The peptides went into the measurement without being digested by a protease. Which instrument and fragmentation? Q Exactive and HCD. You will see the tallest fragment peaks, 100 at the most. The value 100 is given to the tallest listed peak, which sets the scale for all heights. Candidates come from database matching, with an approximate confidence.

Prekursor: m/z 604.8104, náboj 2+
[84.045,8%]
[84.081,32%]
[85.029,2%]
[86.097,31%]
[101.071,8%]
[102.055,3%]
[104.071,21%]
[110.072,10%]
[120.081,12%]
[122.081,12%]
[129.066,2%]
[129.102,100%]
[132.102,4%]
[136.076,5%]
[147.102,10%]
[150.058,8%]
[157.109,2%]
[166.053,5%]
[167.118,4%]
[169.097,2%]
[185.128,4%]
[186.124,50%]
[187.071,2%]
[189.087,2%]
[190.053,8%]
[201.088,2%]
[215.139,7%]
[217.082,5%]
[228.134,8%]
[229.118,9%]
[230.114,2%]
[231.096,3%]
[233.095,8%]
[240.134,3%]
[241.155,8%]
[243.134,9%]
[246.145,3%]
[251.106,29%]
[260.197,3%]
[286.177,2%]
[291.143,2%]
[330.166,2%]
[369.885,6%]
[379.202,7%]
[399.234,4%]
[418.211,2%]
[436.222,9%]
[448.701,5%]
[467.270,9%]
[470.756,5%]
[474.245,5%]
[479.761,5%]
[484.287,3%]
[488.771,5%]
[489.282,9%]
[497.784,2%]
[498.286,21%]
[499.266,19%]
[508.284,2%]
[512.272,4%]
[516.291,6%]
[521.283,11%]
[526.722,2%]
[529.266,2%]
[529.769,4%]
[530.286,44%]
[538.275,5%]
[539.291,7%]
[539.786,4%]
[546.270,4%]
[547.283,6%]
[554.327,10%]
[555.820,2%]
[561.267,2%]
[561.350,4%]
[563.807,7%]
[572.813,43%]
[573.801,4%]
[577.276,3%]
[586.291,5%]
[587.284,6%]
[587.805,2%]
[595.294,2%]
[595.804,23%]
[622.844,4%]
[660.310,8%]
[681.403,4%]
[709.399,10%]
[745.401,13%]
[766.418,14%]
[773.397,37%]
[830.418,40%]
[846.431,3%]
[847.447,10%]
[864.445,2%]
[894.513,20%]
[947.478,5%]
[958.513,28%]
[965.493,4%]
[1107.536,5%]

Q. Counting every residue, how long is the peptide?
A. 11 residues long.

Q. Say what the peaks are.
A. imm E-H2O = 84.045; imm K-NH3 = 84.081; imm L/I = 86.097; imm E = 102.055; y1 = 150.058; internal GGI = 228.134; y2-H2O = 233.095; y2 = 251.106; y3 = 379.202; b3 = 399.234; y4-H2O = 418.211; y4 = 436.222; b9-H2O++ = 470.756; b9++ = 479.761; b10-H2O++ = 521.283; b10++ = 530.286; b5-CH4SO = 539.291; b4 = 546.270; precursor-CH4SO++ = 572.813; precursor-H2O++ = 595.804; b6 = 660.310; b7-CH4SO = 709.399; a7 = 745.401; b8-CH4SO = 766.418; b7 = 773.397; b8 = 830.418; b9-CH4SO = 894.513; b9 = 958.513

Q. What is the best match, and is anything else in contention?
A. RELM[Oxidation]GGIGKTM (prob. 99%)

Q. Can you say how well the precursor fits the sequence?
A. A theoretical m/z of 604.8099 puts the error at +0.8 ppm.

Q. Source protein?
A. Reactive oxygen species modulator 1 (ROMO1, P60602), residues 50 to 60.